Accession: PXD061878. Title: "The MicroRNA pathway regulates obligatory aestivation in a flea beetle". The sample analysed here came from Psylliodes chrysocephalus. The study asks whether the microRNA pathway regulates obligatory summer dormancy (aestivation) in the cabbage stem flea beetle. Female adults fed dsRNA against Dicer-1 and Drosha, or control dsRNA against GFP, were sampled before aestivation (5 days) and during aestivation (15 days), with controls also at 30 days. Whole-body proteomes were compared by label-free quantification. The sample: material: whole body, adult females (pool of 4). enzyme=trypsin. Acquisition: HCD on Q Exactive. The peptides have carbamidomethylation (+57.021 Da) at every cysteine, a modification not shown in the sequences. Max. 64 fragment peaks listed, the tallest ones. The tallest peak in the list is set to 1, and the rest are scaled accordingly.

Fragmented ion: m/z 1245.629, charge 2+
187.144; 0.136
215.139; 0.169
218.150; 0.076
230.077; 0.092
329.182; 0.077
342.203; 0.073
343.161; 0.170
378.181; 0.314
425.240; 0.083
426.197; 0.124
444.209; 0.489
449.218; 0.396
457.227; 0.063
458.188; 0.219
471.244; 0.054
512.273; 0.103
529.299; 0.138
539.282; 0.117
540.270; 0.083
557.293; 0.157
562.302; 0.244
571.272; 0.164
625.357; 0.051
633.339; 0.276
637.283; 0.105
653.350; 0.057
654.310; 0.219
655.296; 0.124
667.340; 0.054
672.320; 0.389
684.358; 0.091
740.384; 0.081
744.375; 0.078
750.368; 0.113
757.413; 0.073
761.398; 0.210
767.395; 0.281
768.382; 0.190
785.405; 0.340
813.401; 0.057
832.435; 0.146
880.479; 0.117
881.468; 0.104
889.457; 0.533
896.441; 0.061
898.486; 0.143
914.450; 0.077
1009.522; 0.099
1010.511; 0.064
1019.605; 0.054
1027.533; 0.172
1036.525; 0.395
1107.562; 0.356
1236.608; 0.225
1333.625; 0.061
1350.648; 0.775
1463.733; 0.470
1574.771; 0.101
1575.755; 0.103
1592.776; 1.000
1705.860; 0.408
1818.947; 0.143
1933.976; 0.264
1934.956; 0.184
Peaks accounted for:
y2 +AK	218.150
y3 +C	378.181
y4 +A	449.218
y5 +L	562.302
y6 +A	633.339
y7 +Q	761.398
y8 +A	832.435
y9 +G	889.457
y10 +F	1036.525
y11 +A	1107.562
y12 +E	1236.608
y13 +N	1350.648
y14 +I	1463.733
y15 +E	1592.776
y16 +I	1705.860
y17 +L	1818.947
y18 +D	1933.976
b2 +TL	215.139
b3 +N	329.182
b4 +D	444.209
b5 +I	557.293
b6 +D	672.320
b7 +L	785.405
b8 +I	898.486
b9 +E	1027.533
y7-NH3	744.375
y13-NH3	1333.625
y15-H2O	1574.771
y15-NH3	1575.755
b4-H2O	426.197
b5-H2O	539.282
b5-NH3	540.270
b6-H2O	654.310
b6-NH3	655.296
b7-H2O	767.395
b7-NH3	768.382
b8-H2O	880.479
b8-NH3	881.468
b9-H2O	1009.522
b9-NH3	1010.511
a2	187.144
a5	529.299
a7	757.413
ND internal	230.077
IDL internal	342.203
LND internal	343.161
DIDL internal	457.227
NDID internal	458.188
DLIE internal	471.244
Best candidate: TLNDIDLIEINEAFGAQALACAK (confidence 99%)
Modified residues: only the fixed ones | Elemental formula: C108H176N28O37S | Monoisotopic mass: 2489.2472 Da | Intensity explained: 89% | Neutral mass: 2489.243 Da | Order not fixed by the main ion series: T1-L2, A22-K23